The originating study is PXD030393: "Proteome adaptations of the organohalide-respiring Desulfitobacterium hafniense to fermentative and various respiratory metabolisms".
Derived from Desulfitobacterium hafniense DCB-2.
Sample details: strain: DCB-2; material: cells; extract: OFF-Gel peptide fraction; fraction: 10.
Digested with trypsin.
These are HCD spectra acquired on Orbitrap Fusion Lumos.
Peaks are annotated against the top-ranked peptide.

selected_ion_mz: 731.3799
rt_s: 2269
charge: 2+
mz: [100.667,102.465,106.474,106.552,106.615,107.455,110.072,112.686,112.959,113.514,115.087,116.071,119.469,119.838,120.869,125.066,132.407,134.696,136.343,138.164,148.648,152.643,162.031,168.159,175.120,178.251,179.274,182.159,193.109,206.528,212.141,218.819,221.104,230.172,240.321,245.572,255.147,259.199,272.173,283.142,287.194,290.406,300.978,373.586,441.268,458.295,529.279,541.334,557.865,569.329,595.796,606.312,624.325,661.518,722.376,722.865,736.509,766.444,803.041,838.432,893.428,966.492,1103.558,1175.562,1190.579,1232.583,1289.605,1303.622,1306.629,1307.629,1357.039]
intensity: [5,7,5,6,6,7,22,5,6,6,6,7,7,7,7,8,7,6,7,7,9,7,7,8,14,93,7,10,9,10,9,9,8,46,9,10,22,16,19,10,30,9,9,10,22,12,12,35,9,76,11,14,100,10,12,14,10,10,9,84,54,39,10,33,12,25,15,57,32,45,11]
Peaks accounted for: 175.120 (y1 +R), 272.173 (y2 +P), 624.325 (y5 +QHS), 893.428 (y8 +PGD), 1175.562 (y11 +PGQ), 287.194 (b1 +[+229.1629]-G), 441.268 (b3 +PG), 569.329 (b4 +Q), 838.432 (b7 +PGD), 966.492 (b8 +Q), 1103.558 (b9 +H), 1190.579 (b10 +S), 595.796 (b10^2), 255.147 (y2-NH3), 606.312 (y5-H2O), 259.199 (a1), 541.334 (a4), 722.376 (prec-H2O^2), 722.865 (prec-NH3^2), 283.142 (internal PGQ), 110.072 (immonium H), 230.172 (whole tag)
Suggested sequence: [+229.1629]-GPGQPGDQHSPR
ID confidence: firm, 99%
Modified residues: a TMT 6/10/11-plex tag on the N-terminus | Chemical formula: C58[13C]4H97N20[15N]O20 | Calculated monoisotopic mass: 1460.7323 Da | Precursor error: +8.8 ppm | Bonds covered: 8 of 11 | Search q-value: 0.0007 | Residues whose order the peaks leave open: P2-G3, P5-D7